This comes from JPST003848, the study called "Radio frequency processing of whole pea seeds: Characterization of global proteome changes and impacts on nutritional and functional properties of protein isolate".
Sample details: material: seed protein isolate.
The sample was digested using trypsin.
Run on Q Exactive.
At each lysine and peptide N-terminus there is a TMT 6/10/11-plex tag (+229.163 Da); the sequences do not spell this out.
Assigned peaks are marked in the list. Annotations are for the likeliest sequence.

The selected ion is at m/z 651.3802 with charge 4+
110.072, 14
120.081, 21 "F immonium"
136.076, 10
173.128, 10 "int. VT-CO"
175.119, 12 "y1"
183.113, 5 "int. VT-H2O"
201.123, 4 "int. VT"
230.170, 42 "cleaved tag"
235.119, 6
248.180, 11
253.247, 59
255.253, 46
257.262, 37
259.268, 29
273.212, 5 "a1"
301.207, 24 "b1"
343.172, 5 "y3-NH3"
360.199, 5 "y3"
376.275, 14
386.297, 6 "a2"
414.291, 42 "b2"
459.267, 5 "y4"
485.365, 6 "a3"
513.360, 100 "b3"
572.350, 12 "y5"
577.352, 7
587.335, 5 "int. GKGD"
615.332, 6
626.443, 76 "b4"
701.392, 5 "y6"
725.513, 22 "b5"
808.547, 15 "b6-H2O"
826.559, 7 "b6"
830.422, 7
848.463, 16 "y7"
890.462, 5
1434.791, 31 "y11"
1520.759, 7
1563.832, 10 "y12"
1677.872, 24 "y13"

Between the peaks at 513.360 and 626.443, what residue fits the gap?
A residue mass of 113.084, that of leucine or isoleucine (L/I), matches the observed gap of 113.083.

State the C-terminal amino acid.
Arginine, i.e. R.

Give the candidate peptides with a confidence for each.
#1 AIVIVTVNEGKGDFELVGQR: 99%

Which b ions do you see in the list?
b1, b2, b3, b4, b5 and b6.

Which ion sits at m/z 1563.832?
That's y12 at m/z 1563.832, in other words the last 12 residues (EGKGDFELVGQR), charge 1+.

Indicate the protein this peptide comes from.
Provicilin (P02855, Pisum sativum), residues 119 to 138 (shared; other genes: 7).

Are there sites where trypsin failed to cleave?
Cleavage did not occur after K11; the total is 1.